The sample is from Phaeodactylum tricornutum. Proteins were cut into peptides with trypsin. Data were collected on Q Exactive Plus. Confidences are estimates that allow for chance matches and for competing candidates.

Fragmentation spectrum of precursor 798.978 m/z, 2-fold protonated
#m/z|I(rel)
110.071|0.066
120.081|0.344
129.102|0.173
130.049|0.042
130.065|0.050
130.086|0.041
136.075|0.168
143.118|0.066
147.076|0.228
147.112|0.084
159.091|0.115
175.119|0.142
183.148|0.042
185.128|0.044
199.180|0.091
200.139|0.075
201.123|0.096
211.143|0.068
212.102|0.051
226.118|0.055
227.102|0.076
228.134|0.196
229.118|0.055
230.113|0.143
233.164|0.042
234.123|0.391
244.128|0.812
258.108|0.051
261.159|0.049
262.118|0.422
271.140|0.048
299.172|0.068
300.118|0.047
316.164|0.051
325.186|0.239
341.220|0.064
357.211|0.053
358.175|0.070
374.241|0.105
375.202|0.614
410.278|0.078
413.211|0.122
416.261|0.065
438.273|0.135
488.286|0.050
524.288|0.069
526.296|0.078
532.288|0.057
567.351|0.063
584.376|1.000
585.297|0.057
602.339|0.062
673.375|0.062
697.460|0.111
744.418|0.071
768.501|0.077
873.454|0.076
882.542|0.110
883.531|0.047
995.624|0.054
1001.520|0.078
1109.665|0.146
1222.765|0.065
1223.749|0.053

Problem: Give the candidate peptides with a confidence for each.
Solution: NFLINLNAIPLNIK, 99%

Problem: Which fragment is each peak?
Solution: 147.11 y(1)+; 374.24 y(3)+; 584.38 y(5)+; 697.46 y(6)+; 768.50 y(7)+; 882.54 y(8)+; 995.62 y(9)+; 1109.67 y(10)+; 262.12 b(2)+; 375.20 b(3)+; 488.29 b(4)+; 129.10 y(1)-H2O+; 130.09 y(1)-NH3+; 357.21 y(3)-NH3+; 567.35 y(5)-NH3+; 358.18 b(3)-NH3+; 585.30 b(5)-NH3+; 234.12 a(2)+; 183.15 int IP-CO; 185.13 int AI; 200.14 int IN-CO; 211.14 int IP; 228.13 int IN; 233.16 int FL-CO; 261.16 int FL; 299.17 int LNA; 325.19 int PLN; 341.22 int LIN; 413.21 int NLNA; 438.27 int IPLN; 120.08 immonium F

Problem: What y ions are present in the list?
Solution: y1, y3, y5, y6, y7, y8, y9 and y10.